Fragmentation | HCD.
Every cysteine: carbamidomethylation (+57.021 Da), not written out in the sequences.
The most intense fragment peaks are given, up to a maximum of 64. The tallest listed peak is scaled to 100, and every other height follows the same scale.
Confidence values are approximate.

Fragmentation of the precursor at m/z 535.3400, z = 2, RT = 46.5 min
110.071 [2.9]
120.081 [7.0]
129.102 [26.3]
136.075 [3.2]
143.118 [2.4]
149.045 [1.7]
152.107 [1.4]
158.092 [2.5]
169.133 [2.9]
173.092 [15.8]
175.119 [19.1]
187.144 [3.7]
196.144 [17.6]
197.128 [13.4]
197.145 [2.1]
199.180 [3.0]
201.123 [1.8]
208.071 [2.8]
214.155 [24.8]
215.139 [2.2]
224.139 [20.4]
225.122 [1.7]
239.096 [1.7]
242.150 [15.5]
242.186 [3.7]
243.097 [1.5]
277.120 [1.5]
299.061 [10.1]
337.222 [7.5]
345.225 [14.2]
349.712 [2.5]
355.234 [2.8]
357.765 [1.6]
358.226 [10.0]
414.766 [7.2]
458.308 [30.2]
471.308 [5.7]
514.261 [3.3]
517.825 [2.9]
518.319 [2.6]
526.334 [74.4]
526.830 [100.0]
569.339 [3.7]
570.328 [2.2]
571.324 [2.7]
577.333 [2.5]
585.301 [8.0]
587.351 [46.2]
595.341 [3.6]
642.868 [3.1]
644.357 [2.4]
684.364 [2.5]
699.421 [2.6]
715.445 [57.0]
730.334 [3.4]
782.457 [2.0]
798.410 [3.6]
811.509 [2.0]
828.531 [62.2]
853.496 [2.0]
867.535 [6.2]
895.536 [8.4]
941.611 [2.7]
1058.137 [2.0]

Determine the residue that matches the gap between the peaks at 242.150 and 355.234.
The gap comes to 113.084. The residue that fits is leucine or isoleucine (L/I), residue mass 113.084.

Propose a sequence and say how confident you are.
{"QLIKELGLR": "high, 99%"}

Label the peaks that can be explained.
y1 (175.119) | y3 (345.225) | y4 (458.308) | y5 (587.351) | y6 (715.445) | y6^2 (358.226) | y7 (828.531) | y7^2 (414.766) | y8 (941.611) | y8^2 (471.308) | b2 (242.150) | b3 (355.234) | y1-17 (158.092) | y5-18 (569.339) | y5-17 (570.328) | y6-17^2 (349.712) | y7-17 (811.509) | b2-18 (224.139) | b2-17 (225.122) | b3-18 (337.222) | b5-17 (595.341) | a2 (214.155) | parent-18^2 (526.334) | parent-17^2 (526.830) | IK internal (242.186)

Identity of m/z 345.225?
m/z 345.225 represents y3, namely the last 3 residues (GLR), charge 1+.

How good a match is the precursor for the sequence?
-0.1 ppm, based on a calculated m/z of 535.3400.

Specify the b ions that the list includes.
b2 and b3.

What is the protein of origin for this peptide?
Persulfide dioxygenase ETHE1, mitochondrial (ETHE1, O95571), residues 63 to 71.